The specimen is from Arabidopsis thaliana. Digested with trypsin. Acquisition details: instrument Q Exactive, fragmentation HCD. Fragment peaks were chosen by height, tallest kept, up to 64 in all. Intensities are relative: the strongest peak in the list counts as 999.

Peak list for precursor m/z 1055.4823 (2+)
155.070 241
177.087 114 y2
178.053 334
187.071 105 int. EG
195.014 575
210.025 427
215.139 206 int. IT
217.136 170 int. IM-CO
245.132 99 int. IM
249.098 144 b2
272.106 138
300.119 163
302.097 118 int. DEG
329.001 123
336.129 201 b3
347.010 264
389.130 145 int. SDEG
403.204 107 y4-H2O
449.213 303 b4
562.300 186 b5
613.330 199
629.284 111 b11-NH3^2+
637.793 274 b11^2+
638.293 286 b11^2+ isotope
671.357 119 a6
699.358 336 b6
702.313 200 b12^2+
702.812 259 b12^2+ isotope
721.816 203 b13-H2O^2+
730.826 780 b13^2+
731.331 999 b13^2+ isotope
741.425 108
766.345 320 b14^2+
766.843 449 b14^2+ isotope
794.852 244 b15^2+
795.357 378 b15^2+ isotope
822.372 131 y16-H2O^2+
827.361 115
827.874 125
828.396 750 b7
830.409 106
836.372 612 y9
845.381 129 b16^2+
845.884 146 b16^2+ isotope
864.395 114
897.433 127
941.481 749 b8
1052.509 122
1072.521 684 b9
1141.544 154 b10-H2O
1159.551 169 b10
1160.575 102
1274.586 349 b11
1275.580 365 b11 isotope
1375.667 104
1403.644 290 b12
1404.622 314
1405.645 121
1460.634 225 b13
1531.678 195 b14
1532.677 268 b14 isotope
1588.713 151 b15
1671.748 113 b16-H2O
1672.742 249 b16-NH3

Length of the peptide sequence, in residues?
Number of residues: 20.

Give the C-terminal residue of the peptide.
Glycine (G)

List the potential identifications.
[Gln->pyro-Glu]-QHSLLHEIMSDEGAGTMITG
Estimated confidence: very strong, 99%

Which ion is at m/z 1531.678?
At m/z 1531.678: b14, corresponding to the first 14 residues (QHSLLHEIMSDEGA), charge 1+.

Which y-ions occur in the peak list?
y2 and y9.